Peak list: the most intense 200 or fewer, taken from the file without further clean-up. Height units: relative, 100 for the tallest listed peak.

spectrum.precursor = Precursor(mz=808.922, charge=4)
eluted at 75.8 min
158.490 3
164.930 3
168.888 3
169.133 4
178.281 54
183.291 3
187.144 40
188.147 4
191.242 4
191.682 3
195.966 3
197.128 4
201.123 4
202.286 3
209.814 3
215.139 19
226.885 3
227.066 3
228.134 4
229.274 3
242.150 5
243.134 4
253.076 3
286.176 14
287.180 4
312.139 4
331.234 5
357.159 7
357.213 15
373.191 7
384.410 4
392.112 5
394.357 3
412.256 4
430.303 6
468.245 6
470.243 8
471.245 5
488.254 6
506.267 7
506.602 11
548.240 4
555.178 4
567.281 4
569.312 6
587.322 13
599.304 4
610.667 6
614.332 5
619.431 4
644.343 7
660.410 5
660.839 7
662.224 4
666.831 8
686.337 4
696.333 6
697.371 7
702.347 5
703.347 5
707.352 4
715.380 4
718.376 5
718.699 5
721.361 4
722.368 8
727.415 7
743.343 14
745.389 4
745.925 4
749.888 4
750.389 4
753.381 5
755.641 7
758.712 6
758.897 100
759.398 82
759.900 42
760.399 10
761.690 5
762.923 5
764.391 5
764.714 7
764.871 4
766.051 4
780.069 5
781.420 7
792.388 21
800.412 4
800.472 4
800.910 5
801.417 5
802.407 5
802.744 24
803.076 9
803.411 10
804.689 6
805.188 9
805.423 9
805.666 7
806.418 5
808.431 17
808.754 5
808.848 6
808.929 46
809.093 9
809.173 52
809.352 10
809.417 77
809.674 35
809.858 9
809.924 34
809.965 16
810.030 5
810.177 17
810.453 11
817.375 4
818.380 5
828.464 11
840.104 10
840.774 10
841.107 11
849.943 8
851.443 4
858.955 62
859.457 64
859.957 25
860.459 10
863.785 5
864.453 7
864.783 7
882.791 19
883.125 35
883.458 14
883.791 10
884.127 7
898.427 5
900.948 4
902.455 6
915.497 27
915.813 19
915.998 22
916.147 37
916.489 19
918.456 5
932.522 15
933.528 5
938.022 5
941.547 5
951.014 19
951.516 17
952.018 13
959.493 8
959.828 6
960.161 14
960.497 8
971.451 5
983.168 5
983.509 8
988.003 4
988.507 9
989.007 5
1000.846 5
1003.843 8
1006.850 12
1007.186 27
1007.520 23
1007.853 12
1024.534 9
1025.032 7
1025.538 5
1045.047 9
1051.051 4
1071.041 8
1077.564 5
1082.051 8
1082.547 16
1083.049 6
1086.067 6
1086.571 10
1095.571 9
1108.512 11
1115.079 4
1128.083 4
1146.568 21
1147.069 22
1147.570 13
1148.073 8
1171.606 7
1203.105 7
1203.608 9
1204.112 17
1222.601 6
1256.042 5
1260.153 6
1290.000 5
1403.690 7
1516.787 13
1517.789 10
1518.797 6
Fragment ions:
743.343  y7
971.451  y9 +LD
1108.512  y10 +H
660.839  y12^2 +VL
758.897  y14^2 +PV
506.267  y14^3
858.955  y16^2 +TV
915.497  y17^2 +I
610.667  y17^3
951.014  y18^2 +A
1024.534  y19^2 +M(ox)
1082.051  y20^2 +D
1146.568  y21^2 +E
764.714  y21^3
1203.105  y22^2 +I
802.407  y22^3
840.104  y23^3 +L
863.785  y24^3 +A
882.791  y25^3 +G
915.813  y26^3 +V
959.493  y27^3 +M
983.168  y28^3 +A
1006.850  y29^3 +A
215.139  b2 +TI
286.176  b3 +A
357.213  b4 +A
488.254  b5 +M
587.322  b6 +V
644.343  b7 +G
715.380  b8 +A
828.464  b9 +L
941.547  b10 +I
1403.690  b14
1516.787  b15 +I
749.888  y14-H2O^2
750.389  y14-NH3^2
849.943  y16-H2O^2
197.128  b2-H2O
470.243  b5-H2O
569.312  b6-H2O
697.371  b8-H2O
187.144  a2
800.472  a9
201.123  internal TV
228.134  internal VGA
242.150  internal GAL
243.134  internal IE
373.191  internal AAMV
392.112  internal EDM(ox)
471.245  internal LIED
188.147  a2+i
287.180  b3+i
506.602  y14^3+i
759.398  y14^2+i
759.900  y14^2+2i
760.399  y14^2+3i
859.457  y16^2+i
859.957  y16^2+2i
860.459  y16^2+3i
883.125  y25^3+i
883.458  y25^3+2i
883.791  y25^3+3i
915.998  y17^2+i
916.147  y26^3+i
916.489  y26^3+2i
951.516  y18^2+i
952.018  y18^2+2i
959.828  y27^3+i
960.161  y27^3+2i
960.497  y27^3+3i
983.509  y28^3+i
1007.186  y29^3+i
1007.520  y29^3+2i
1007.853  y29^3+3i
1025.032  y19^2+i
1025.538  y19^2+2i
1082.547  y20^2+i
1083.049  y20^2+2i
1147.069  y21^2+i
1147.570  y21^2+2i
1148.073  y21^2+3i
1203.608  y22^2+i
1204.112  y22^2+2i
1517.789  b15+i
1518.797  b15+2i
Proposed sequence: TIAAMVGALIEDM(ox)AITVPVVLHLDHGSSAER (99%)
Modified residues: oxidation on M13
Molecular formula: C140H234N38O45S2
Calculated mass: 3231.6632 Da
Intensity explained: 56%
Backbone bonds with an ion: 19 of 30
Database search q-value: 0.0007
Protein: 6-phospho-5-dehydro-2-deoxy-D-gluconate aldolase (iolJ, P42420)
Location: 62-92
Observed mass: 3231.659 Da

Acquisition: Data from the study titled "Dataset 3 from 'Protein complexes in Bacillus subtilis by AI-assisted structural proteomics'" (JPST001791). organism=Bacillus subtilis subsp. subtilis str. 168. Conditions of this sample: strain: 168; material: cells, soluble proteome; treatment: in-cell crosslinking with DSSO; extract: crosslinked peptides enriched by cation exchange and size exclusion chromatography. The proteins underwent trypsin digestion. The spectra were recorded on Orbitrap Fusion Lumos.